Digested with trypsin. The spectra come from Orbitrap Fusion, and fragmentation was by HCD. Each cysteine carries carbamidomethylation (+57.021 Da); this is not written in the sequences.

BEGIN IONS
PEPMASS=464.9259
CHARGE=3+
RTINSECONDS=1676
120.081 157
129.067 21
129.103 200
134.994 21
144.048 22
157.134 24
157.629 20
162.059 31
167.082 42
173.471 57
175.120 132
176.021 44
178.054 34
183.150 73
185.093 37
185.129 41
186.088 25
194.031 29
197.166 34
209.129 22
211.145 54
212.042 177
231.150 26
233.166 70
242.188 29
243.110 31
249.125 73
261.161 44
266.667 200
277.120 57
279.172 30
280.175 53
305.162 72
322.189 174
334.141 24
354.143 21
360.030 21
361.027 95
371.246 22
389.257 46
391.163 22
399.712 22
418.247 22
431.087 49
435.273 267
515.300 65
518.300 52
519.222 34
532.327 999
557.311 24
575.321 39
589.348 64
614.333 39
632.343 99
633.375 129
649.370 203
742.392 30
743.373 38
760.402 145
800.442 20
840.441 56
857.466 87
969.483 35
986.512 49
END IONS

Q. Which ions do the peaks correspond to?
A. 175.120 y1+; 322.189 y2+; 435.273 y3+; 532.327 y4+; 266.667 y4++; 633.375 y5+; 242.188 b2+; 389.257 b3+; 518.300 b4+; 575.321 b5+; 632.343 b6+; 760.402 b7+; 305.162 y2-NH3+; 418.247 y3-NH3+; 515.300 y4-NH3+; 800.442 y7-H2O+; 857.466 y8-H2O+; 986.512 y9-H2O+; 371.246 b3-H2O+; 557.311 b5-H2O+; 614.333 b6-H2O+; 742.392 b7-H2O+; 743.373 b7-NH3+; 183.150 PL-CO internal; 186.088 GQ internal; 211.145 PL internal; 233.166 LF-CO internal; 243.110 GGQ internal; 249.125 FE-CO internal; 261.161 LF internal; 277.120 FE internal; 334.141 FEG internal; 391.163 FEGG internal; 120.081 imm F

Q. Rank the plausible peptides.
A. KLFEGGQTPLFR (99%)